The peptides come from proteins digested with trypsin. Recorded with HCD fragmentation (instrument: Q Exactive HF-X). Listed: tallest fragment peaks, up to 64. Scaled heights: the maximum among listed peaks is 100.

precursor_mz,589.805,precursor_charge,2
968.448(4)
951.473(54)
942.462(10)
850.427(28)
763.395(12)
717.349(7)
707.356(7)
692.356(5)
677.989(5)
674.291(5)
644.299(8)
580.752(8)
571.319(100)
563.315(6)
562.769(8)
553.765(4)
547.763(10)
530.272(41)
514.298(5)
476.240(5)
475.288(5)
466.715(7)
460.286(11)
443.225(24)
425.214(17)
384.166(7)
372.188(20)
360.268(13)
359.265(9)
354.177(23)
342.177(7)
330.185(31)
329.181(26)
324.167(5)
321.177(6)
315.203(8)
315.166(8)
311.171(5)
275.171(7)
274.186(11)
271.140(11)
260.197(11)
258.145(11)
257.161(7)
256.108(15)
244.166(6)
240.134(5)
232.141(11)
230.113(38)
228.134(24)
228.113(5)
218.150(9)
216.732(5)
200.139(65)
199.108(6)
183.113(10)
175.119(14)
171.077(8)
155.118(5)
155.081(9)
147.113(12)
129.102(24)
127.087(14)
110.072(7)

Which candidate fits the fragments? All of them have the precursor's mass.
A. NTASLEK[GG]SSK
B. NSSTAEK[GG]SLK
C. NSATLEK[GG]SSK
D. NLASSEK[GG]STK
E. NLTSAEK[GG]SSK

Candidate E. Number of matched b and y ions: 4 for A, 2 for B, 4 for C, 4 for D and 10 for E.

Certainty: 99%
What each peak is: 147.113 [y1] | 321.177 [y3] | 563.315 [y4] | 692.356 [y5] | 763.395 [y6] | 850.427 [y7] | 951.473 [y8] | 476.240 [y8²⁺] | 228.134 [b2] | 329.181 [b3] | 129.102 [y1-H2O] | 311.171 [b3-H2O] | 200.139 [a2] | 425.214 [int. AEK[GG]-H2O] | 443.225 [int. AEK[GG]]